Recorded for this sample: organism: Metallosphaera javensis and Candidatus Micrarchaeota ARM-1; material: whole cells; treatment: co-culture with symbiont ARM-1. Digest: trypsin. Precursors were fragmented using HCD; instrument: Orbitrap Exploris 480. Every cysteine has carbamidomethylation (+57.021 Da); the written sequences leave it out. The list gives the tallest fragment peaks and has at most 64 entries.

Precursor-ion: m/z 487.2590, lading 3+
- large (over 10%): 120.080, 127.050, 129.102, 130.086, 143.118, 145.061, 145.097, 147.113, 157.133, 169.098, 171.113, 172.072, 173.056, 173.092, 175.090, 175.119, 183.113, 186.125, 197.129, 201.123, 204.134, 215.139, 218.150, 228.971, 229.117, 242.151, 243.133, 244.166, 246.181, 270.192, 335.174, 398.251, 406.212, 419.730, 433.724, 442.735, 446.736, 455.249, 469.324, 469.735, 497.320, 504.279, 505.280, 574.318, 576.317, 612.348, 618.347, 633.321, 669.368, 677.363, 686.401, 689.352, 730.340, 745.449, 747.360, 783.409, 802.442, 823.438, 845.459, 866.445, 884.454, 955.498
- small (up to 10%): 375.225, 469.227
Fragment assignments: 129.102 -> y1-H2O; 130.086 -> y1-NH3; 143.118 -> int(AV-CO); 145.061 -> int(DG-CO); 145.097 -> int(TA-CO); 147.113 -> y1; 171.113 -> int(AV); 172.072 -> int(GN); 173.056 -> int(DG); 173.092 -> int(TA); 186.125 -> y2-H2O; 204.134 -> y2; 242.151 -> int(IQ); 270.192 -> b2; 335.174 -> y3; 398.251 -> b3; 406.212 -> y4; 433.724 -> b8-H2O 2+; 442.735 -> b8 2+; 469.324 -> a4; 469.735 -> b9-NH3 2+; 497.320 -> b4; 505.280 -> y5; 576.317 -> y6; 612.348 -> b5; 669.368 -> b6; 677.363 -> y7; 783.409 -> b7; 866.445 -> b8-H2O; 884.454 -> b8; 955.498 -> b9
Leading candidate: RIQVDGNTAVAMGK, probability 99%
PTMs: none
Molecular formula: C60H106N20O20S
Calculated mass: 1458.7613 Da
Precursor mass error: -4.2 ppm
Intensity explained: 59%
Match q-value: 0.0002
Precursor neutral mass: 1458.755 Da